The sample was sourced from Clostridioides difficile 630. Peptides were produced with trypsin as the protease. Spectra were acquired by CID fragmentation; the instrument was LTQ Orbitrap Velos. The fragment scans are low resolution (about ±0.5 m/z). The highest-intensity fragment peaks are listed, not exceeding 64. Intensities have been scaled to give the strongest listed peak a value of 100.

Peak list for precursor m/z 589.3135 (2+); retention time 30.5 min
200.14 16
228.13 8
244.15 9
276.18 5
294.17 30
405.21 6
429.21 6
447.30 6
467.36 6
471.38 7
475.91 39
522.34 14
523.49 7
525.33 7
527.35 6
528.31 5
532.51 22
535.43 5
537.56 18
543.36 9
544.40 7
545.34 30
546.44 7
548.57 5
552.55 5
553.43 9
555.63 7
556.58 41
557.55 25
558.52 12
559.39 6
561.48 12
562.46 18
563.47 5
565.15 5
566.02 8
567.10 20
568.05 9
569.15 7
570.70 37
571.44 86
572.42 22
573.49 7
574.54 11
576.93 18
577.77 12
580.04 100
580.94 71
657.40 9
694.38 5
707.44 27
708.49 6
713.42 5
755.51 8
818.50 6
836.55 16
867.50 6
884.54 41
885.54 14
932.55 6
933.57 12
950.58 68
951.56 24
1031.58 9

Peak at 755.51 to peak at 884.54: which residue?
The distance between the peaks is 129.03, which fits the residue mass of glutamate (E), 129.04.

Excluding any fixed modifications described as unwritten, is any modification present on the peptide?
The answer is no.

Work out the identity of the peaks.
- y2+, 294.17
- y4+, 522.34
- y6+, 707.44
- y7+, 836.55
- y8+, 950.58
- y8++, 475.91
- y9++, 532.51
- b2+, 228.13
- b4+, 471.38
- b5+, 528.31
- b7+, 755.51
- b8+, 884.54
- b9+, 1031.58
- y2-H2O+, 276.18
- y3-H2O+, 405.21
- y7-H2O+, 818.50
- y8-H2O+, 932.55
- y8-NH3+, 933.57
- b8-NH3+, 867.50
- a2+, 200.14
- precursor-H2O++, 580.04
- y6+ isotope, 708.49
- b8+ isotope, 885.54
- y8+ isotope, 951.56

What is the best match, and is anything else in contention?
NINEGKVEFK
Estimated probability: 99%

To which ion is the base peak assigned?
The ion observed at m/z 580.04 is precursor-H2O++. It represents the whole peptide after loss of water.

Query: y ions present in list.
y2, y4, y6, y7, y8 and y9.

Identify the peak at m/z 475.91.
The ion y8++ gives the peak at m/z 475.91; it corresponds to the last 8 residues (NEGKVEFK), charge 2+.

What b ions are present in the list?
b2, b4, b5, b7, b8 and b9.